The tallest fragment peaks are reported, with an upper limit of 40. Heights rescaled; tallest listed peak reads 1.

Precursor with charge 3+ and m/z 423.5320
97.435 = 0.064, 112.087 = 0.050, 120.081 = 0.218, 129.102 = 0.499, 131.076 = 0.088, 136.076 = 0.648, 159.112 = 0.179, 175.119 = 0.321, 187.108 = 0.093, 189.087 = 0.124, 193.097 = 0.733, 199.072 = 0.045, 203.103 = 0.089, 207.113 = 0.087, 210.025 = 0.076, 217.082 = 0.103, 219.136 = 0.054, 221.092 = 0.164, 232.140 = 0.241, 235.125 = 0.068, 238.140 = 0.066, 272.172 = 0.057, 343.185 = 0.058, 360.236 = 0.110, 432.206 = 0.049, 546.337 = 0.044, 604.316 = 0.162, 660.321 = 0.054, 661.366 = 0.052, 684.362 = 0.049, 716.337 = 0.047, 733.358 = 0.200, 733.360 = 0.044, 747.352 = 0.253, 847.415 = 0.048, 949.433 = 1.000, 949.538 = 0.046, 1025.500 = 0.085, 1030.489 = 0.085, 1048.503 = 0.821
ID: GYVSEEESGRR
Certainty: 99%
Mods: none | Molecular formula: C51H81N17O21 | Theoretical neutral mass: 1267.5793 Da | From protein: NADPH-protochlorophyllide oxidoreductase (PpPOR2, Q75WT5) | Protein positions: 338-348 | Measured neutral mass: 1267.574 Da | Residues the ladder does not order: G1-Y2, S4-E5, S8-R10
Fragment assignments: y_8 (949.43) | y_9 (1048.50) | a_2 (193.10) | immonium Y (136.08) | y_1 (175.12) | y_6 (733.36) | VS-28 internal (159.11) | b_2 (221.09) | y_5 (604.32) | SE-28 internal (189.09) | SE internal (217.08) | VS internal (187.11) | y_9-18 (1030.49) | y_4^2 (238.14) | immonium R-17 (112.09) | y_6-17 (716.34) | SE-18 internal (199.07)

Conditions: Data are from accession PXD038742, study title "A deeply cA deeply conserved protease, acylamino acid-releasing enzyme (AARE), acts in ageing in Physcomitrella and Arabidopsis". The digesting enzyme was trypsin. The instrument in this experiment was Q Exactive.